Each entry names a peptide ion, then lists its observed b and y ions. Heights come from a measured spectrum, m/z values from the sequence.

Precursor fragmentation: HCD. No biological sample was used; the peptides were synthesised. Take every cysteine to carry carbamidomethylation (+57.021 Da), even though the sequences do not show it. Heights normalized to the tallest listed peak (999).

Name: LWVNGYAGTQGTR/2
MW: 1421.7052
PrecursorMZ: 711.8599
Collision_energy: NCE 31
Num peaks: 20
175.119 58 y1
276.167 16 y2
300.171 908 b2
333.188 66 y3
399.239 62 b3
461.247 43 y4
512.744 14 y10 2+
513.282 12 b4
562.294 54 y5
570.303 18 b5
619.316 350 y6
655.318 19 y12 2+
690.353 463 y7
733.367 10 b6
804.404 44 b7
853.416 201 y8
910.438 436 y9
1024.481 999 y10
1123.549 929 y11
1309.628 26 y12

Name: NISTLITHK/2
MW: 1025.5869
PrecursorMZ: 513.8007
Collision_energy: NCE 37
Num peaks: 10
147.113 103 y1
228.134 382 b2
284.172 722 y2
315.166 43 b3
385.219 678 y3
400.237 18 y7 2+
498.303 327 y4
611.388 190 y5
712.435 202 y6
799.467 999 y7

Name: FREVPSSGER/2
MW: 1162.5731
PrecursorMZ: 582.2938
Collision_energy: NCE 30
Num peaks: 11
175.119 999 y1
304.177 128 b2
433.219 124 b3
508.760 136 y9 2+
532.288 434 b4
632.300 816 y6
731.368 360 y7
803.405 100 b7
860.411 802 y8
860.426 802 b8
989.469 529 b9

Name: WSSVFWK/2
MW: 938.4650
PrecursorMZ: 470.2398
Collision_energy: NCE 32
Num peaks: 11
147.113 340 y1
274.119 81 b2
290.168 11 y4 2+
333.192 811 y2
361.151 12 b3
460.219 20 b4
480.261 521 y3
579.329 182 y4
607.287 66 b5
666.361 526 y5
753.393 999 y6

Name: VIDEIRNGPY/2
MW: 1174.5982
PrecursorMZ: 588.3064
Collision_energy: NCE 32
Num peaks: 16
182.081 37 y1
213.160 105 b2
279.134 68 y2
328.187 46 b3
336.155 14 y3
450.198 8 y4
457.229 19 b4
538.772 5 y9 2+
606.299 122 y5
719.383 197 y6
726.414 18 b6
840.457 17 b7
848.426 176 y7
897.479 56 b8
963.453 999 y8
1076.537 109 y9

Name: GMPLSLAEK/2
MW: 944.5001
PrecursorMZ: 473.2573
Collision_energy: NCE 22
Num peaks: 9
147.113 4 y1
189.069 58 b2
286.122 5 b3
347.193 3 y3
379.226 999 y7 2+
444.747 4 y8 2+
547.309 38 y5
660.393 21 y6
757.445 281 y7

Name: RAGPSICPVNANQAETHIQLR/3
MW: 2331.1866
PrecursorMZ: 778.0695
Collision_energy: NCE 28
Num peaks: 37
175.119 202 y1
288.203 93 y2
333.706 100 y5 2+
371.687 169 b7 2+
384.230 117 y6 2+
416.262 307 y3
420.213 68 b8 2+
469.747 78 b9 2+
484.270 144 y8 2+
526.769 147 b10 2+
529.346 240 y4
548.299 130 y9 2+
562.287 400 b11 2+
582.336 424 b6
605.320 163 y10 2+
619.309 163 b12 2+
640.839 155 y11 2+
666.405 244 y5
683.338 299 b13 2+
697.860 135 y12 2+
718.857 133 b14 2+
742.366 999 b7
767.452 458 y6
795.921 113 y14 2+
896.495 515 y7
902.431 125 b17 2+
938.488 356 b9
958.973 141 b18 2+
967.532 918 y8
1052.531 192 b10
1095.591 206 y9
1123.568 221 b11
1209.633 158 y10
1237.611 113 b12
1280.671 82 y11
1365.669 80 b13
1394.714 141 y12

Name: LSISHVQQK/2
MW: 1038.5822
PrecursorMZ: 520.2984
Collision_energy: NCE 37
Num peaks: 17
147.113 274 y1
201.123 555 b2
275.171 147 y2
320.182 341 y5 2+
363.698 461 y6 2+
401.239 21 b4
403.230 340 y3
420.240 141 y7 2+
463.756 300 y8 2+
502.298 525 y4
538.298 109 b5
637.367 124 b6
639.357 378 y5
726.389 999 y6
765.425 71 b7
839.473 226 y7
926.505 366 y8

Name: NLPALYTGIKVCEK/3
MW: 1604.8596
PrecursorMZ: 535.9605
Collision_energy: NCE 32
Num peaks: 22
147.113 101 y1
228.134 214 b2
276.155 44 y2
325.187 25 b3
332.178 18 y5 2+
436.186 116 y3
467.755 83 y8 2+
535.254 214 y4
549.287 168 y9 2+
605.829 396 y10 2+
641.347 330 y11 2+
663.349 160 y5
672.372 37 b6
689.874 999 y12 2+
730.384 15 b13 2+
773.419 10 b7
776.433 51 y6
833.455 224 y7
934.503 337 y8
1097.566 258 y9
1210.650 115 y10
1281.687 38 y11

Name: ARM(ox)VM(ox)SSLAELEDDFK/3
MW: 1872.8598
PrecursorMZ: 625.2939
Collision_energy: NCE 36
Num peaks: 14
147.113 973 y1
294.181 999 y2
311.146 549 b5 2+
409.208 182 y3
474.249 561 b4
524.235 388 y4
621.285 169 b5
653.278 742 y5
766.362 845 y6
795.349 625 b7
895.404 604 y7
908.433 199 b8
966.441 804 y8
1079.526 195 y9

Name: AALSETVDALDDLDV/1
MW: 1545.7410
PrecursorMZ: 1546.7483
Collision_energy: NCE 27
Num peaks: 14
343.198 121 b4
472.240 144 b5
573.288 487 b6
672.356 386 b7
689.335 95 y6
760.372 123 y7
787.383 812 b8
858.420 999 b9
875.399 175 y8
971.504 394 b10
1086.531 251 b11
1201.558 569 b12
1314.642 236 b13
1429.669 204 b14